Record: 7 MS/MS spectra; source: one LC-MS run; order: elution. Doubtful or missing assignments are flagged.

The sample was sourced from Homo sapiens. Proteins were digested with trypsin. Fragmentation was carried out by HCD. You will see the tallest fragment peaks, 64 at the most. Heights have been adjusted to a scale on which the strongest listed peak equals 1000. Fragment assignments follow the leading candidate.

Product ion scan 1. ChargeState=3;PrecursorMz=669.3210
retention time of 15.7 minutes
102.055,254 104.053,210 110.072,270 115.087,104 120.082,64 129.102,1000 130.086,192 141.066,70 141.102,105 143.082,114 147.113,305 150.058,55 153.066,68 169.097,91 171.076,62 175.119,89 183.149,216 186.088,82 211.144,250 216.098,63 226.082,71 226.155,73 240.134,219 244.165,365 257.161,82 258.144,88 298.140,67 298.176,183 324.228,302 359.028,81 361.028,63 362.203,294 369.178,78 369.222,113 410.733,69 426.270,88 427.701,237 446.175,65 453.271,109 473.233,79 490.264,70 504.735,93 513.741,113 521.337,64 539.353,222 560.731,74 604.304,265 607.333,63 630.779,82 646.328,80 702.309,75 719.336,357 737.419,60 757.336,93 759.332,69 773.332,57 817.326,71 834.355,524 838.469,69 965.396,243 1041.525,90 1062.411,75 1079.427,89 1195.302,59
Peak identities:
ion	m/z
Imm-E	102.055
Imm-M	104.053
y1-H2O	129.102
y1-NH3	130.086
y1	147.113
y2-H2O	257.161
y2-NH3	258.144
internal SPL	298.176
internal PLI	324.228
y3	362.203
b4	426.270
internal PLIE	453.271
y4-NH3	473.233
y4	490.264
b5-H2O	521.337
b5	539.353
y5	604.304
y6-NH3	702.309
y6	719.336
b7-H2O	737.419
y7-NH3	817.326
y7	834.355
b8-H2O	838.469
y8	965.396
y9-NH3	1062.411
y9	1079.427
Possible sequences:
* KSPLIESTANMDN(deam)NQSQK, probability 0.85
* KSPLIESTANMDNN(deam)QSQK, probability 0.15
Too few site-determining ions to place the modification firmly.

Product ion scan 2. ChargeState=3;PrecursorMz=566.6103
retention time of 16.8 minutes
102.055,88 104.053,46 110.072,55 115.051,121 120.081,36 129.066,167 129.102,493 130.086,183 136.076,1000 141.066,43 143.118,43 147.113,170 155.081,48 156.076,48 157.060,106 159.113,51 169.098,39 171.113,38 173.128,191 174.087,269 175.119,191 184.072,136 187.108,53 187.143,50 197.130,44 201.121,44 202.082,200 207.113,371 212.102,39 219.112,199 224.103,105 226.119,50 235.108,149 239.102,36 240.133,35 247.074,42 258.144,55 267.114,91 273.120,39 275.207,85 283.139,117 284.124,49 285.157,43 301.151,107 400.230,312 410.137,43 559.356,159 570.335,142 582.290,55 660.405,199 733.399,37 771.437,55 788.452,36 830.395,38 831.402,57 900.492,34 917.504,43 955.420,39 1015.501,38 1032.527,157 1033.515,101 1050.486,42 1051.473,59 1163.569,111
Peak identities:
ion	m/z
Imm-M	104.053
y1-H2O	129.102
y1-NH3	130.086
Imm-Y	136.076
internal VA-CO	143.118
y1	147.113
internal SV-CO	159.113
internal SV-H2O	169.098
internal VA	171.113
a2	174.087
b2-H2O	184.072
internal SV	187.108
b2	202.082
internal AY-CO	207.113
internal AY	235.108
internal SVA-H2O	240.133
internal MD	247.074
internal SVA	258.144
internal TGN	273.120
y2	275.207
b3-H2O	283.139
b3-NH3	284.124
internal GNL	285.157
b3	301.151
internal YMD	410.137
y5	559.356
y10++	582.290
y6	660.405
y7-NH3	771.437
y8	917.504
y9-NH3	1015.501
y9	1032.527
y10	1163.569
Possible sequences:
* NSVAYMDQ(deam)QTGNLKK, probability 0.65
* NSVAYMDQQ(deam)TGNLKK, probability 0.35
Too few site-determining ions to place the modification firmly.

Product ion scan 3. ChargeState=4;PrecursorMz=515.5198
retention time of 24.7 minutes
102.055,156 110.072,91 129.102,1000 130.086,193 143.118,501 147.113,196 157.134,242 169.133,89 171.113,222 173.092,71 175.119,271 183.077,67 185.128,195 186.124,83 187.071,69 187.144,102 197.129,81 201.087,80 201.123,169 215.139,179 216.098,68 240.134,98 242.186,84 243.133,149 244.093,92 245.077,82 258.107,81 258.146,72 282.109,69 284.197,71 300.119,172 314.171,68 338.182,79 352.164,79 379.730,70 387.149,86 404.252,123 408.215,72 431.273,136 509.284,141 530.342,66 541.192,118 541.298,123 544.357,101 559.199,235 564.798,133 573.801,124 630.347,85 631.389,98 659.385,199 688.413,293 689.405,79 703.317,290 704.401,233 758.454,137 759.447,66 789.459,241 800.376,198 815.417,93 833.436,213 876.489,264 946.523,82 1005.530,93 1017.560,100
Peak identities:
ion	m/z
Imm-E	102.055
y1-H2O	129.102
y1-NH3	130.086
y1	147.113
b2	242.186
y2-H2O	258.146
internal PSD-H2O	282.109
internal PSD	300.119
internal LEA	314.171
internal PSDS	387.149
y3	404.252
y7-H2O++	408.215
y9++	509.284
b5	541.298
internal PSDSGD	559.199
y10-H2O++	564.798
y10++	573.801
y11++	630.347
y6	704.401
b8	800.376
y7-H2O	815.417
y7	833.436
y8	946.523
y9	1017.560
Possible sequences:
* KLPSDSGDLEALEGKDKEK, probability 0.99

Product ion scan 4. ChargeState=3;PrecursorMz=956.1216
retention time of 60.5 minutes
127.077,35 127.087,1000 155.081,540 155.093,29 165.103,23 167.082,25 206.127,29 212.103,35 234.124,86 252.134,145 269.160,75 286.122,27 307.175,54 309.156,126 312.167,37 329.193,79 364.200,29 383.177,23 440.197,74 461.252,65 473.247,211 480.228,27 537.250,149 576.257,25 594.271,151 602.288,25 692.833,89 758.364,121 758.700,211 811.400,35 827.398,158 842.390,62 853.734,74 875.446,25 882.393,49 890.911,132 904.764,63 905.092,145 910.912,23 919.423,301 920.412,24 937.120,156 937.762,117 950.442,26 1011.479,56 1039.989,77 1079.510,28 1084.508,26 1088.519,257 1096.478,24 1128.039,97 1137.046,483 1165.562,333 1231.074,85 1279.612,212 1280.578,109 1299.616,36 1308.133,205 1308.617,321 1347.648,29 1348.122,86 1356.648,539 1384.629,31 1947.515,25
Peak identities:
ion	m/z
a2	127.087
b2	155.081
y3++	165.103
b3-H2O	234.124
b3	252.134
internal GPM	286.122
b4	309.156
y3-NH3	312.167
y3	329.193
internal PGPM	383.177
internal PGPMG	440.197
y5	473.247
internal PPGPM	480.228
b6	537.250
b7-H2O	576.257
b7	594.271
y6	602.288
y15++	692.833
y9	827.398
y18++	842.390
y19-NH3++	882.393
y19++	890.911
y30+++	904.764
y30+++ isotope	905.092
y20-NH3++	910.912
y20++	919.423
y31+++	937.120
precursor-NH3+++	950.442
y22++	1011.479
y23++	1039.989
y24-H2O++	1079.510
y12	1084.508
y24++	1088.519
y25-H2O++	1128.039
y25++	1137.046
y26++	1165.562
y27++	1231.074
y28++	1279.612
y14-NH3	1280.578
y29-NH3++	1299.616
y29++	1308.133
y30-H2O++	1347.648
y30-NH3++	1348.122
y30++	1356.648
Possible sequences:
* GPPGPMGPPGLAGPP(ox)GESGREGAPGAEGSPGR, probability 0.95

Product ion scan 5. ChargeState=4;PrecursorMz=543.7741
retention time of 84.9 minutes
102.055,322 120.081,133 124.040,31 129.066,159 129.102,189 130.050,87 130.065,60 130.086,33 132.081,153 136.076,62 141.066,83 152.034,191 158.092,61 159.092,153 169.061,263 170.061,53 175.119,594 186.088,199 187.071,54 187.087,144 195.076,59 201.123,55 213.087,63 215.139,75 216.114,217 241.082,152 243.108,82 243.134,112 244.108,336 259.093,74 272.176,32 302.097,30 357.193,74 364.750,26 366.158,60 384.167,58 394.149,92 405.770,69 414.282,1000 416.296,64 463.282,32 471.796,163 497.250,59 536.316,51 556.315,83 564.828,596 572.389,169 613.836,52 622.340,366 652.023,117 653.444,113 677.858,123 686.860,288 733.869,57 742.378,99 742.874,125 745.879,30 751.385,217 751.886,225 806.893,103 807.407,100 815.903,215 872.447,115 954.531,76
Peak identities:
ion	m/z
Imm-E	102.055
a2	158.092
Imm-W	159.092
b2-NH3	169.061
y1	175.119
b2	186.088
internal GE	187.071
internal LE-CO	215.139
internal GW-CO	216.114
internal EE-H2O	241.082
b3	243.108
internal LE	243.134
internal GW	244.108
internal EE	259.093
internal EDG	302.097
internal GWL	357.193
y6++	364.750
y7-NH3++	405.770
y7++	414.282
y3	416.296
y8-NH3++	463.282
y8++	471.796
y9++	536.316
y10-NH3++	556.315
y10++	564.828
y5	572.389
y11++	622.340
y12-H2O++	677.858
y12++	686.860
y13-H2O++	742.378
y13-NH3++	742.874
y13++	751.385
y13++ isotope	751.886
y14-H2O++	806.893
y14++	815.903
y15++	872.447
Possible sequences:
* GQGWLEEEDGEDVRGVLKR, probability 0.99

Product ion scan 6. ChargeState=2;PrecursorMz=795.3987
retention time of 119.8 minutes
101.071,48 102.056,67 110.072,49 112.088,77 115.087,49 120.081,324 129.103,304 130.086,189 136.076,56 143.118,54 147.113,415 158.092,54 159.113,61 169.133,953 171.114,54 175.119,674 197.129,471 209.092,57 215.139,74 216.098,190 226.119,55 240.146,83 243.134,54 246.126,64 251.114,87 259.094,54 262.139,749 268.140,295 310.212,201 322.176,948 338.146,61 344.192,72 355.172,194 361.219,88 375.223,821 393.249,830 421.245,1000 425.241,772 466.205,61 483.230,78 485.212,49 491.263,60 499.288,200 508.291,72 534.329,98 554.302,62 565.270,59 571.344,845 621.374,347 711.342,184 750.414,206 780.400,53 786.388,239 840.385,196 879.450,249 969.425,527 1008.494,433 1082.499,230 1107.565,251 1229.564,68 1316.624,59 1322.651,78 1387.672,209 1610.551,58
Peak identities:
ion	m/z
Imm-Q	101.071
Imm-E	102.056
Imm-R-NH3	112.088
Imm-F	120.081
y1-NH3	158.092
y1	175.119
a2	240.146
b2-NH3	251.114
b2	268.140
b3-NH3	338.146
y3-NH3	344.192
b3	355.172
y3	361.219
b4-NH3	466.205
b4	483.230
b8++	485.212
y4-NH3	491.263
y4	508.291
b5-NH3	565.270
y5	621.374
b6	711.342
y6	750.414
precursor-H2O++	786.388
b7	840.385
y7	879.450
b8	969.425
y8	1008.494
b9	1082.499
y9	1107.565
b10	1229.564
b11	1316.624
y11	1322.651
Possible sequences:
* (pyro)-QRSQVEEELFSVR, probability 0.99

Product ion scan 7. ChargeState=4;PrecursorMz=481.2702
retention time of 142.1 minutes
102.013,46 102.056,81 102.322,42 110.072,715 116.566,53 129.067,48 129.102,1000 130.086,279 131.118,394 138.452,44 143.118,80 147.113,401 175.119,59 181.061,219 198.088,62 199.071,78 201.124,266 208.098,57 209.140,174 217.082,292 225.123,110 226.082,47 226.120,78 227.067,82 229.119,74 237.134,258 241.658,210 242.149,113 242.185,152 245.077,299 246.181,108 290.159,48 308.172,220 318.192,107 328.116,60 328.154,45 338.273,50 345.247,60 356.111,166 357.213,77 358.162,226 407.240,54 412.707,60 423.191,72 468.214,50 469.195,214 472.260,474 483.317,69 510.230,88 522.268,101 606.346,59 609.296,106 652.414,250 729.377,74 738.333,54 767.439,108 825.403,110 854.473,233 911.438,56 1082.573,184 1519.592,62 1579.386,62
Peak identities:
ion	m/z
Imm-E	102.056
Imm-H	110.072
y1-H2O	129.102
y1-NH3	130.086
y1	147.113
b2-NH3	225.123
y4++	241.658
b2	242.149
y2	246.181
internal GIH	308.172
y3	345.247
internal LKD	357.213
internal N(deam)EI	358.162
internal GIHV	407.240
b4-H2O	468.214
b4-NH3	469.195
y6	652.414
y7	767.439
y8	854.473
y10	1082.573
Possible sequences:
* LQN(deam)EILKDLSDGIHVVK, probability 0.95